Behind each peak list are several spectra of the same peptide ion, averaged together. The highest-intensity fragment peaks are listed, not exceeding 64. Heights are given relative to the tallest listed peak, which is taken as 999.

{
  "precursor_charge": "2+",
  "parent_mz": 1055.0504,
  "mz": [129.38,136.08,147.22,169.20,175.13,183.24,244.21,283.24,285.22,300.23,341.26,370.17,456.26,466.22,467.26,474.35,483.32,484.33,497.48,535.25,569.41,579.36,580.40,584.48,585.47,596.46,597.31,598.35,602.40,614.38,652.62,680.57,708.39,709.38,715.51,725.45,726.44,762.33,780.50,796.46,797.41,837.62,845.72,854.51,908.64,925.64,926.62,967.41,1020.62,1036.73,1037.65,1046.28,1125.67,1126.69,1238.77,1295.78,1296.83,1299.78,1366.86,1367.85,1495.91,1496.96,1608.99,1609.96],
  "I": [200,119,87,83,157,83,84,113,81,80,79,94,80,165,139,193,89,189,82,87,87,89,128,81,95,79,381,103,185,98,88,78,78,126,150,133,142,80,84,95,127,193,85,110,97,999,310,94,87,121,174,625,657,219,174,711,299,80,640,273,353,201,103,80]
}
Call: QGNSNLEAGLAEPLLQGIER - 99%
Calculated mass: 2108.0862 Da
What each peak is:
- b2-NH3+, 169.20
- y1+, 175.13
- b3-NH3+, 283.24
- b3+, 300.23
- b4-NH3+, 370.17
- y4-H2O+, 456.26
- y4+, 474.35
- b5-H2O+, 483.32
- b5-NH3+, 484.33
- y5-H2O+, 584.48
- y5-NH3+, 585.47
- b6-H2O+, 596.46
- b6-NH3+, 597.31
- b6-NH3+ 13C, 598.35
- y5+, 602.40
- b6+, 614.38
- y6+, 715.51
- b7-H2O+, 725.45
- b7-NH3+, 726.44
- b8-H2O+, 796.46
- b8-NH3+, 797.41
- b9-NH3+, 854.51
- y8-NH3+, 908.64
- y8+, 925.64
- y8+ 13C, 926.62
- y9-H2O+, 1036.73
- y9-NH3+ or b11-H2O+, 1037.65
- parent-H2O++, 1046.28
- y10+, 1125.67
- y10+ 13C, 1126.69
- y11+, 1238.77
- y12+, 1295.78
- y12+ 13C, 1296.83
- y13+, 1366.86
- y13+ 13C, 1367.85
- y14+, 1495.91
- y14+ 13C, 1496.96
- y15+, 1608.99
- y15+ 13C, 1609.96

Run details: The sample was prepared from Zea mays. Fragmented by HCD. Expect fragment mass errors of up to 0.5 m/z.